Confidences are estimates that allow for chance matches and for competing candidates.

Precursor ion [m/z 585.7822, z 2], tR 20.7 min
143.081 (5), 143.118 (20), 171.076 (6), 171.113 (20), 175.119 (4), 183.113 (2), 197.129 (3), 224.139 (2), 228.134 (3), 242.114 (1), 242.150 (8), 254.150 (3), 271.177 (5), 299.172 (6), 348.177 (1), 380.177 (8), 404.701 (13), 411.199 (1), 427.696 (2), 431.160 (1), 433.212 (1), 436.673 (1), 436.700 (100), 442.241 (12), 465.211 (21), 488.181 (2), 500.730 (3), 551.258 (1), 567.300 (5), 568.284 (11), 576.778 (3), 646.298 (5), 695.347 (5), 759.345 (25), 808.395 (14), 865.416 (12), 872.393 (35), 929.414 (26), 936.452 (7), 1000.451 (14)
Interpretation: GLAGP[Oxidation]P[Oxidation]GM[Oxidation]P[Oxidation]GPR (0.70)
Ions assigned: GP[Oxidation]-CO internal (143.081), a2 (143.118), GP[Oxidation] internal (171.076), b2 (171.113), y1 (175.119), b3-H2O (224.139), AGP[Oxidation] internal (242.114), b3 (242.150), a4 (271.177), b4 (299.172), y7-CH4SO++ (348.177), y7++ (380.177), y8-CH4SO++ (404.701), P[Oxidation]P[Oxidation]GM[Oxidation] internal (431.160), y9-CH4SO++ (433.212), y8++ (436.700), y4 (442.241), y9++ (465.211), P[Oxidation]GM[Oxidation]P[Oxidation]G internal (488.181), y10++ (500.730), precursor-H2O++ (576.778), y6 (646.298), y7-CH4SO (695.347), y7 (759.345), y8-CH4SO (808.395), y9-CH4SO (865.416), y8 (872.393), y9 (929.414), y10-CH4SO (936.452), y10 (1000.451)

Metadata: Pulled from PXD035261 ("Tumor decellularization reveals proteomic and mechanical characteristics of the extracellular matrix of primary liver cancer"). The biological source of the sample is Homo sapiens. Digestion protease: trypsin. Mass spectrometer: Orbitrap Fusion Lumos. Fragmentation method: HCD.